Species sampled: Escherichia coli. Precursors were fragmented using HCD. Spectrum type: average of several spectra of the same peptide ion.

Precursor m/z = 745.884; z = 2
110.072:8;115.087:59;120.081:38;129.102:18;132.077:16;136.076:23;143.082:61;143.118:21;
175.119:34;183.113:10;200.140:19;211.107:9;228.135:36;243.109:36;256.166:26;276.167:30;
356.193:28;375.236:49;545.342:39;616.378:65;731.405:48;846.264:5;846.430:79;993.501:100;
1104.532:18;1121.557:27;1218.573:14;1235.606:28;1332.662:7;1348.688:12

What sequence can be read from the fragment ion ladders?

The precursor ion at m/z 745.884 carries charge 2+, so its neutral mass is 1489.753 Da.

Starting from water plus a proton (19.018), the y series reads from the C-terminus:
y1 175.119: +156.101 = R
y2 276.167: +101.048 = T
y3 375.236: +99.069 = V
y5 545.342: +170.106 = a gap that could be A + V, or G + L/I
y6 616.378: +71.036 = A
y7 731.405: +115.027 = D
y8 846.430: +115.025 = D
y9 993.501: +147.071 = F
y10 1121.557: +128.056 = Q
y11 1235.606: +114.049 = N
y12 1348.688: +113.082 = L/I
The last y ion falls 142.07 short of MH+, which corresponds to tentatively A + A

b fragments, read from the N-terminus, starting with one proton (1.007):
b? 143.082: +142.075 = tentatively A + A
b? 256.166: +113.084 = L/I

That gives <gap 142.075>LNQFDDA<gap 170.106>VTR; these steps do not settle the rest. Mass does not tell L from I, so L stands for either.

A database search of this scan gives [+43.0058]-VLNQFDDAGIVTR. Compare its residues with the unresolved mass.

[+43.0058]-V accounts for the 142.075 gap (calc. 142.074).
GI accounts for the 170.106 gap (calc. 170.106).
Peptide mass: 1489.753 Da (calculated).

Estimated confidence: 99%
Labelled peaks: 175.119 (y1) | 276.167 (y2) | 375.236 (y3) | 545.342 (y5) | 616.378 (y6) | 731.405 (y7) | 846.430 (y8) | 993.501 (y9) | 1121.557 (y10) | 1235.606 (y11) | 1348.688 (y12) | 143.082 (b1) | 256.166 (b2) | 1104.532 (y10-NH3) | 1218.573 (y11-NH3) | 115.087 (a1) | 200.140 (internal LN-CO) | 228.135 (internal LN) | 243.109 (internal NQ) | 356.193 (internal LNQ) | 120.081 (immonium F)